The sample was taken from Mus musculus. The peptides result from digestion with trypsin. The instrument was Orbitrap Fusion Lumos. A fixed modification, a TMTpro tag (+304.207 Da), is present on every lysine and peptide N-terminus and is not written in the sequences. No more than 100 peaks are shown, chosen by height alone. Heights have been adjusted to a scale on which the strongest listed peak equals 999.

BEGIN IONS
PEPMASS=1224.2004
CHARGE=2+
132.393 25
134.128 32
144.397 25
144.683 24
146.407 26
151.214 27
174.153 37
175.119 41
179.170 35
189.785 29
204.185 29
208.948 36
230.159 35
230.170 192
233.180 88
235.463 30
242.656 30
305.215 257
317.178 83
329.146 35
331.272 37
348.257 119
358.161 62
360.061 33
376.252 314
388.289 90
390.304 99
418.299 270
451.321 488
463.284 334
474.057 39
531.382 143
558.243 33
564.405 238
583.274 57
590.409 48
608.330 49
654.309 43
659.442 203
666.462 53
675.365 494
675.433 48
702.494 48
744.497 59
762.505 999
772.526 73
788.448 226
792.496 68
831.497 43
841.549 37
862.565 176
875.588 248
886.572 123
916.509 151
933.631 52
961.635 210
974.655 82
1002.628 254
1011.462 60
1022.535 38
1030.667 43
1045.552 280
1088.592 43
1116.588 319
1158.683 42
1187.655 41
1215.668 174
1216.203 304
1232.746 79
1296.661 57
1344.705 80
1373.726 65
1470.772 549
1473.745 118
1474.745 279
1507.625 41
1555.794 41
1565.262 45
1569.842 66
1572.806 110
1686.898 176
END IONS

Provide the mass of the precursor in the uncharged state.
First m/z − 1.00728, then × 2: 2446.386 Da.

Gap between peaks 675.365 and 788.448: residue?
A difference of 113.083 is observed; it matches leucine or isoleucine (L/I), residue mass 113.084.

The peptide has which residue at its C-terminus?
The residue is lysine (K).

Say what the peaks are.
mz,ion
305.215,tag ion
329.146,int. QEA
348.257,a1+
358.161,int. VEE
376.252,b1+
451.321,y1+
463.284,b2+
564.405,y2+
583.274,int. PDLQE
654.309,int. PDLQEA
675.365,b4+
744.497,y4-H2O+
762.505,y4+
788.448,b5+
875.588,y5+
916.509,b6+
974.655,y6+
1045.552,b7+
1088.592,a8+
1116.588,b8+
1232.746,y8+
1344.705,b10+
1473.745,b11+
1555.794,b12-NH3+
1572.806,b12+

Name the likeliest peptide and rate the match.
ASPDLQEAVEEVLPTLK
Certainty: 0.99

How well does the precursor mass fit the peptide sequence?
Error in ppm: +1.9 (calculated m/z 1224.1981).

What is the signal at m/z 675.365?
Identity of m/z 675.365: b4+ - the first 4 residues (ASPD), charge 1+.